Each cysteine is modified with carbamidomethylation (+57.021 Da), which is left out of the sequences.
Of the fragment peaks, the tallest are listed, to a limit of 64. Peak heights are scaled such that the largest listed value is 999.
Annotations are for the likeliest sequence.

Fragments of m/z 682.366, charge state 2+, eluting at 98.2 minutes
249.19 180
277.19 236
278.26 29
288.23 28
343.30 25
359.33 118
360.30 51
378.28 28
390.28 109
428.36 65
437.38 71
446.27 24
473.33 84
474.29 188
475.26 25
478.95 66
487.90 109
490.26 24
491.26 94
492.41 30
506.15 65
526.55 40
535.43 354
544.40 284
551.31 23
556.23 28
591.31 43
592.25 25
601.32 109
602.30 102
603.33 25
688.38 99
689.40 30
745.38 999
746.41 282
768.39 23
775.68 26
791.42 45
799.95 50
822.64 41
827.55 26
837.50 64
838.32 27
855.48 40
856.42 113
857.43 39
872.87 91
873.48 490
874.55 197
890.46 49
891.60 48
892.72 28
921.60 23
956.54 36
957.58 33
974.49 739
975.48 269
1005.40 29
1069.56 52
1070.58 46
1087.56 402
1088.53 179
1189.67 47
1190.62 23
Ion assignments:
288.23 → y2 +IR
359.33 → y3 +A
474.29 → y4 +D
688.38 → y6 +DV
745.38 → y7 +G
873.48 → y8 +Q
437.38 → y8^2
974.49 → y9 +T
487.90 → y9^2
1087.56 → y10 +L
544.40 → y10^2
277.19 → b2 +IY
390.28 → b3 +L
491.26 → b4 +T
791.42 → b7 +QGD
890.46 → b8 +V
1005.40 → b9 +D
1189.67 → b11 +AI
556.23 → y5-17
855.48 → y8-18
856.42 → y8-17
956.54 → y9-18
1069.56 → y10-18
535.43 → y10-18^2
473.33 → b4-18
601.32 → b5-18
249.19 → a2
591.31 → a5
475.26 → y4 isotope
492.41 → b4 isotope
689.40 → y6 isotope
746.41 → y7 isotope
857.43 → y8-17 isotope
874.55 → y8 isotope
975.48 → y9 isotope
1088.53 → y10 isotope
1190.62 → b11 isotope
Ranking: {"IYLTQGDVDAIR": "confident, 99%"}
PTMs: none
Theoretical neutral mass: 1362.7143 Da
Matched intensity: 85%
Bond coverage: 10 of 11
Taxon: Bdellovibrio bacteriovorus
Observed mass: 1362.717 Da
Residues whose order the peaks leave open: I1-Y2

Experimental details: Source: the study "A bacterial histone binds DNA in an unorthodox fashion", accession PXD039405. Sample details: organism: Bdellovibrio bacteriovorus; material: cells; extract: sucrose gradient top fraction (soluble cytosolic proteins); method: LTQ Orbitrap Velos, CID, 120 min stepped gradient. Protein digestion was performed with trypsin. The fragmentation method was CID. Fragment m/z values are accurate only to about 0.5.